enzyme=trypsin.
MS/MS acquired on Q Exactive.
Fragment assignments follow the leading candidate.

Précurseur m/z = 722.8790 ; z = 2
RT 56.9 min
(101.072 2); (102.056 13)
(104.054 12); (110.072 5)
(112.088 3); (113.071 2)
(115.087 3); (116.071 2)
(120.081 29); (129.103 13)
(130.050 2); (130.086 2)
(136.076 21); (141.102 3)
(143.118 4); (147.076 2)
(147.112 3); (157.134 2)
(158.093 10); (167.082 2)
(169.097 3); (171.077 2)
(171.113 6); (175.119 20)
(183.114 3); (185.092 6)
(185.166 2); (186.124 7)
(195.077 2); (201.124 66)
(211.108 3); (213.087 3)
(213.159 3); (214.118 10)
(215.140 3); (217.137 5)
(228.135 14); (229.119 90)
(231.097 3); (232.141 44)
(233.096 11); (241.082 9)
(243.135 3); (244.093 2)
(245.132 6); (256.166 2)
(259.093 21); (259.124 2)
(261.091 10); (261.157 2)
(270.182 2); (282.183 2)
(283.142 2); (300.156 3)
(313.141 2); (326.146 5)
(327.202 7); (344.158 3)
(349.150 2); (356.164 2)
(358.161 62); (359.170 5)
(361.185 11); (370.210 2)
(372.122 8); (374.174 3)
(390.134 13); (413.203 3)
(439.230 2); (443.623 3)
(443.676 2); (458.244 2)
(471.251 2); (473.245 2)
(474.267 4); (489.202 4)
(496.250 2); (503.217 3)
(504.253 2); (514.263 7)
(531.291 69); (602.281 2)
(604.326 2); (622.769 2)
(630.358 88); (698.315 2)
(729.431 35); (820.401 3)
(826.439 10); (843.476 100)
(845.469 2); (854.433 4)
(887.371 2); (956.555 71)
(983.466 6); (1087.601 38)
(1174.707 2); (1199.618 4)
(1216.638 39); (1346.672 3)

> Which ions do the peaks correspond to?
175.119 is y1 +R; 232.141 is y2 +G; 361.185 is y3 +E; 474.267 is y4 +L; 531.291 is y5 +G; 630.358 is y6 +V; 729.431 is y7 +V; 843.476 is y8 +N; 956.555 is y9 +L; 1087.601 is y10 +M; 1216.638 is y11 +E; 229.119 is b2 +VE; 358.161 is b3 +E; 489.202 is b4 +M; 602.281 is b5 +L; 158.093 is y1-NH3; 344.158 is y3-NH3; 514.263 is y5-NH3; 826.439 is y8-NH3; 1199.618 is y11-NH3; 211.108 is b2-H2O; 698.315 is b6-H2O; 201.124 is a2; 143.118 is internal GL-CO; 171.113 is internal GL; 186.124 is internal NV-CO; 214.118 is internal NV; 215.140 is internal LE-CO; 217.137 is internal ML-CO; 228.135 is internal LN; 231.097 is internal EE-CO; 233.096 is internal EM-CO; 241.082 is internal EE-H2O; 243.135 is internal LE; 245.132 is internal ML; 256.166 is internal VVG; 259.093 is internal EE; 261.091 is internal EM; 270.182 is internal VGL; 300.156 is internal GLE; 327.202 is internal LNV; 356.164 is internal EML-H2O; 370.210 is internal NVVG; 372.122 is internal EEM-H2O; 374.174 is internal EML; 390.134 is internal EEM; 458.244 is internal MLNV; 503.217 is internal EEML; 102.056 is immonium E; 104.054 is immonium M; 112.088 is immonium R-NH3

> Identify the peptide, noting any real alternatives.
VEEMLNVVGLEGR
Confidence in the match: firm, 99%
Alternative assignments: -
Likely also present: SGFGIYTDMNAIR, 2+, precursor 722.85. Ions: 349.150 is b4; 604.326 is y5; 820.401 is y7; 983.466 is y8